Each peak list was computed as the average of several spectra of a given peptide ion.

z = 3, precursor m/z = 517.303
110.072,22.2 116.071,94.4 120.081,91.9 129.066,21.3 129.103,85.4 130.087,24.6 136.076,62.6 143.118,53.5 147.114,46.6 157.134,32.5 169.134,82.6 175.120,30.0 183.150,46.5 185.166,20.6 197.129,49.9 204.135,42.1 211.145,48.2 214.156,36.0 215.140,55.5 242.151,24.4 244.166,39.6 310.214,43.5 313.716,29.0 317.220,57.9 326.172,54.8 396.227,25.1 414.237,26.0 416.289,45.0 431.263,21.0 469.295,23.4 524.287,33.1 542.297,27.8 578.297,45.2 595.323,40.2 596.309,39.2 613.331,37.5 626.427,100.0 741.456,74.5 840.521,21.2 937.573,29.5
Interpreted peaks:
y6	626.427
y1-18	129.103
int. PV-28	169.134
y7	741.456
y3	317.220
int. LT	215.140
b3-17	326.172
int. PV	197.129
int. PI	211.145
y1	147.114
int. PI-28	183.150
y4	416.289
int. PIV	310.214
y2	204.135
b6-18	595.323
b6-17	596.309
b6	613.331
a2	214.156
b5-18	524.287
y9	937.573
y6^2	313.716
b5	542.297
b4	414.237
b4-18	396.227
y1-17	130.087
b2	242.151
y9^2	469.295
y8	840.521
What it could be: {"QLTAQAPVDPIVLGK": "firm"}
Mods: none
Monoisotopic mass: 1548.8875 Da
Explained intensity: 70%
From protein: Ribosome maturation factor RimM (rimM, P0A7X6)
Protein's organism: Escherichia coli

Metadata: The sample comes from Escherichia coli. Tandem mass spectra were obtained by HCD.